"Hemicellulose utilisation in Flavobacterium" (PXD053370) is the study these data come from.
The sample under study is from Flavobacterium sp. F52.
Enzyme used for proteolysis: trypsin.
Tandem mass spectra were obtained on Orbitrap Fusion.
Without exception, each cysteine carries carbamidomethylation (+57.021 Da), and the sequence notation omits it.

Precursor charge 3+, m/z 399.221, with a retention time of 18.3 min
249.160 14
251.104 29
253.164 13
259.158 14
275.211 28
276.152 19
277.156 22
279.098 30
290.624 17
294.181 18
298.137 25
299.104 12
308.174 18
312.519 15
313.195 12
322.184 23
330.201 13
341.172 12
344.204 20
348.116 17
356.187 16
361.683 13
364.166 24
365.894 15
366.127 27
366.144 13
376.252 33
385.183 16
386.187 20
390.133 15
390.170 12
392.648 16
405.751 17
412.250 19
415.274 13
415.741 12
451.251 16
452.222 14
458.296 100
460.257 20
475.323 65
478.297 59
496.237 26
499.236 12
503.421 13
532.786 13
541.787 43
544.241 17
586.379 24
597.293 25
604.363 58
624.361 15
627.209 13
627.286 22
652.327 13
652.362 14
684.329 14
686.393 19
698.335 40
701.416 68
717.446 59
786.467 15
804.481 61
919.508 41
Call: IYDSLEVTKK
Confidence: 99%
Mods: none | Molecular formula: C54H90N12O18 | Calculated mass: 1194.6496 Da | Intensity explained: 41% | Cleavages seen: 8 of 9 | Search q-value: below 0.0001 | Neutral mass: 1194.641 Da | Order not shown by the fragments: none
Assignments:
* 275.211 = y2
* 376.252 = y3
* 475.323 = y4
* 604.363 = y5
* 717.446 = y6
* 804.481 = y7
* 919.508 = y8
* 460.257 = y8^2
* 541.787 = y9^2
* 277.156 = b2
* 458.296 = y4-NH3
* 786.467 = y7-H2O
* 451.251 = y8-H2O^2
* 532.786 = y9-H2O^2
* 249.160 = a2
* 348.116 = int. YDS-H2O
* 366.127 = int. YDS